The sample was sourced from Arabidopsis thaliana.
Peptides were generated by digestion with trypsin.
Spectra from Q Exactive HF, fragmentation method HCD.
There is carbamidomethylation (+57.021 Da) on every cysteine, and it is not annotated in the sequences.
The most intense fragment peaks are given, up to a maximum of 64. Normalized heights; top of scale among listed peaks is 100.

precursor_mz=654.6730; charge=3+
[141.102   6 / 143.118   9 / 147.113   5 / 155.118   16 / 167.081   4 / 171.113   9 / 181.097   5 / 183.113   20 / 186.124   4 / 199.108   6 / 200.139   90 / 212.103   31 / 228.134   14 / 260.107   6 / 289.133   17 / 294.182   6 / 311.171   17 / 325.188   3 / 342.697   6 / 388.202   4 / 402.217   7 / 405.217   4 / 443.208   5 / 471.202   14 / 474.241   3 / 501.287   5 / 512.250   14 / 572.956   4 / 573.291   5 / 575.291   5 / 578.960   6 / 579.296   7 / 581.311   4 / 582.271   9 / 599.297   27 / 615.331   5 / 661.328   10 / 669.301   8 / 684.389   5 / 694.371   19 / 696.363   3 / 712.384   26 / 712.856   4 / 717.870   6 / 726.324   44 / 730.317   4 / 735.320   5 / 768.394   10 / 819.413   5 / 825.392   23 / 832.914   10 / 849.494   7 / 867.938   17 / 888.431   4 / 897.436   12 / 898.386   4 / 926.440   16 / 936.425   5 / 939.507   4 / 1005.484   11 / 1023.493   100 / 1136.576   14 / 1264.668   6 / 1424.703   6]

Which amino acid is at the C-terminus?
It is lysine (K).

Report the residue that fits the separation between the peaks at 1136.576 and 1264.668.
Observed 128.092, residue mass 128.095, matched to lysine (K).

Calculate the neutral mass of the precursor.
A neutral mass of 1960.997 Da follows from (m/z − 1.00728) × 3.

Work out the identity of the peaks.
147.113 (y1+); 294.182 (y2+); 582.271 (y4+); 669.301 (y5+); 726.324 (y6+); 825.392 (y7+); 926.440 (y8+); 1023.493 (y9+); 512.250 (y9++); 1136.576 (y10+); 1264.668 (y11+); 1424.703 (y12+); 712.856 (y12++); 819.413 (y14++); 867.938 (y15++); 578.960 (y15+++); 228.134 (b2+); 325.188 (b3+); 939.507 (b8+); 405.217 (y3-NH3+); 1005.484 (y9-H2O+); 200.139 (a2+); 171.113 (internal PT-CO); 181.097 (internal PT-H2O); 199.108 (internal PT); 212.103 (internal PN); 260.107 (internal VC); 289.133 (internal CK); 311.171 (internal PNV); 388.202 (internal VCK); 402.217 (internal CKI); 471.202 (internal PNVC); 501.287 (internal VCKI); 599.297 (internal PNVCK); 712.384 (internal PNVCKI); 579.296 (y15+++ 13C)

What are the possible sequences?
NLPNVCKIPTVGSCQFK (prob. 99%)
Probable second peptide in the scan: YNMNANEILYCTGGQGR, charge 3, m/z 654.30; its peaks: 474.241 (y5+); 575.291 (y6+); 735.320 (y7+); 898.386 (y8+)